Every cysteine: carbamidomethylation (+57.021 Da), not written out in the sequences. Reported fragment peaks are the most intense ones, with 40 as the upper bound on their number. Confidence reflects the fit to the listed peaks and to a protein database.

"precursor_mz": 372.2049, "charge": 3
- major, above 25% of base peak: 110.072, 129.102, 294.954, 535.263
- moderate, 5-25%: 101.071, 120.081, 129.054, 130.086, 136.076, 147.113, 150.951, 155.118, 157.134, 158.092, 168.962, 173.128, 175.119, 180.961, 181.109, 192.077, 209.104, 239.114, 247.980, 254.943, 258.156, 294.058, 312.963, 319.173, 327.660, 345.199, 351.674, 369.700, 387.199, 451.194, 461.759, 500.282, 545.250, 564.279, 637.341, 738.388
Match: KALTHLEM(+15.99)R
Probability: 90%
Formula: C47H83N15O14S
Matched intensity: 27%
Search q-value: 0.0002
Protein's organism: Homo sapiens
Observed mass: 1113.593 Da
Matched peaks:
110.072  imm. H
158.092  y1-17
175.119  y1
258.156  y2-64
387.199  y3-64
451.194  y3
500.282  y4-64
564.279  y4
637.341  y5-64
738.388  y6-64

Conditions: In terms of species, the sample is from Homo sapiens. Sample details: strain: VCaP; material: prostate cancer cell line. The protease used was trypsin. The instrument was Q Exactive Plus, and the fragmentation method was HCD.